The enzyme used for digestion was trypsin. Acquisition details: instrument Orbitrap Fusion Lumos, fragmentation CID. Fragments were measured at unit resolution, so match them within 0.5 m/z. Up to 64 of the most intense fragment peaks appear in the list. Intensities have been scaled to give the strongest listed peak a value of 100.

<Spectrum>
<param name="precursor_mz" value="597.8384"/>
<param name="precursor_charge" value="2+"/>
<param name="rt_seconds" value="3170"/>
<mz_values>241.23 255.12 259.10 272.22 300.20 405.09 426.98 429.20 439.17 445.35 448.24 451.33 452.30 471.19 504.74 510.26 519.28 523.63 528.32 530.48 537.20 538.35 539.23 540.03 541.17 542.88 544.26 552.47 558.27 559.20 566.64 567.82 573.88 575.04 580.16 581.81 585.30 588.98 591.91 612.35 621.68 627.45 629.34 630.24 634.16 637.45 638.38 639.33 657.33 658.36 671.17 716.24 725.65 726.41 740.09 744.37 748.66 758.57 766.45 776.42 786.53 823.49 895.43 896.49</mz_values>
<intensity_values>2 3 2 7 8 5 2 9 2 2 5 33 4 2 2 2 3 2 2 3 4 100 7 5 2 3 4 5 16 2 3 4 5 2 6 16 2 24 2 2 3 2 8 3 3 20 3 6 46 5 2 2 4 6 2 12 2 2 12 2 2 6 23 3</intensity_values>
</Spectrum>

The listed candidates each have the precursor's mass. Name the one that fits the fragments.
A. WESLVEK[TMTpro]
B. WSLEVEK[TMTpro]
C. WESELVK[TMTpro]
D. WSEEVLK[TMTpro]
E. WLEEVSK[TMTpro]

Answer: E
Count of matched b and y ions: 4 for A, 5 for B, 3 for C, 3 for D and 12 for E.

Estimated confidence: near certain
Ion assignments:
mz,ion
272.22,a2
300.20,b2
429.20,b3
448.24,y5 2+
451.33,y1
452.30,y1 isotope
538.35,y2
539.23,y2 isotope
558.27,b4
559.20,b4 isotope
588.98,p-H2O 2+
629.34,a5
637.45,y3
638.38,y3 isotope
639.33,b5-H2O
657.33,b5
658.36,b5 isotope
726.41,b6-H2O
744.37,b6
766.45,y4
895.43,y5
896.49,y5 isotope